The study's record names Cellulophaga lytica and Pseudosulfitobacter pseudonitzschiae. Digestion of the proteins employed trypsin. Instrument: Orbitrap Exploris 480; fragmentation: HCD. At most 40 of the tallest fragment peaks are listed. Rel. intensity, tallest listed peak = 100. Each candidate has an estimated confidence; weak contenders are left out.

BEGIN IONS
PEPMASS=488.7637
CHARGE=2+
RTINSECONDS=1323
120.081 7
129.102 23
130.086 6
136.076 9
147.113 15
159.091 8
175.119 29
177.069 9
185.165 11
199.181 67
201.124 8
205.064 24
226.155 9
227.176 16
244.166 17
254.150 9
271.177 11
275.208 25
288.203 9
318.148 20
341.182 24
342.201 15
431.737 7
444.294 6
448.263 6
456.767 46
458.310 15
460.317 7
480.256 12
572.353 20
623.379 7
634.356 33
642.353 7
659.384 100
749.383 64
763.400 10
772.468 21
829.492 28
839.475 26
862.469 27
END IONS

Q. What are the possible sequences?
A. M(ox)GLSNGLIR - highly likely

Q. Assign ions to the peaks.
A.
* 175.119 = y1 +R
* 288.203 = y2 +I
* 458.310 = y4 +GL
* 572.353 = y5 +N
* 659.384 = y6 +S
* 772.468 = y7 +L
* 829.492 = y8 +G
* 205.064 = b2 +M(ox)G
* 318.148 = b3 +L
* 271.177 = y2-NH3
* 642.353 = y6-NH3
* 254.150 = b3-CH4SO
* 341.182 = b4-CH4SO
* 177.069 = a2
* 456.767 = p-CH4SO++
* 480.256 = p-NH3++

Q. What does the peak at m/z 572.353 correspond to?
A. m/z 572.353 is due to y5, that is, the last 5 residues (NGLIR), charge 1+.

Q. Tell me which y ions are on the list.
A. y1, y2, y4, y5, y6, y7 and y8.